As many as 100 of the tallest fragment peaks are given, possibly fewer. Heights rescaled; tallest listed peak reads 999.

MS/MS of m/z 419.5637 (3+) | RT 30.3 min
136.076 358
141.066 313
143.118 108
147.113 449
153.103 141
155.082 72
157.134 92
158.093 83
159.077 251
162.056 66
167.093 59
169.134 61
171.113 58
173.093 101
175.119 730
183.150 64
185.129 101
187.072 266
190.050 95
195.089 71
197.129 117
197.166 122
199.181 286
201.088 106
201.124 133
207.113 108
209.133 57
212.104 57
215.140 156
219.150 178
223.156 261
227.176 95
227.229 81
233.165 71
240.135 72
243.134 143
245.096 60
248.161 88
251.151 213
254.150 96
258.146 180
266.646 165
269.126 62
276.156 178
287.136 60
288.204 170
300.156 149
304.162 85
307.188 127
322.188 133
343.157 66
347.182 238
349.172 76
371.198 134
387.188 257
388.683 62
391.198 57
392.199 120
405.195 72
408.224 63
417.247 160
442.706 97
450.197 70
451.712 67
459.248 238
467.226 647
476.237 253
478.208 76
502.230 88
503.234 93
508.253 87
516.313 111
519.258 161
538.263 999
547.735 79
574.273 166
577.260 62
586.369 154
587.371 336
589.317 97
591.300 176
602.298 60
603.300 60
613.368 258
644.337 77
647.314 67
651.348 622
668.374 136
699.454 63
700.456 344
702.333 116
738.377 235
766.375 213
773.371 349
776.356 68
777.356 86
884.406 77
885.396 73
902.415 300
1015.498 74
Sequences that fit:
- KLLEAQDHFR (99%)
Modifications: none
Elemental formula: C56H89N17O16
Theoretical neutral mass: 1255.6673 Da
Error: +1.5 ppm
Intensity explained: 18%
Protein: Spectrin alpha chain, non-erythrocytic 1 (sptan1, A0A8M9PQF2)
Protein's organism: Danio rerio
Observed mass: 1255.669 Da
Order not fixed by the main ion series: K1-L2
Peaks accounted for: 175.119 y1 | 322.188 y2 | 459.248 y3 | 574.273 y4 | 702.333 y5 | 773.371 y6 | 387.188 y6 2+ | 902.415 y7 | 451.712 y7 2+ | 1015.498 y8 | 508.253 y8 2+ | 158.093 y1-NH3 | 343.157 y5-NH3 2+ | 884.406 y7-H2O | 442.706 y7-H2O 2+ | 169.134 b3-H2O 2+

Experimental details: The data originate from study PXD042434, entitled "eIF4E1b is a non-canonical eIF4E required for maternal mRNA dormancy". The material is from Danio rerio. Digestion was done with trypsin. Spectra were acquired by HCD fragmentation.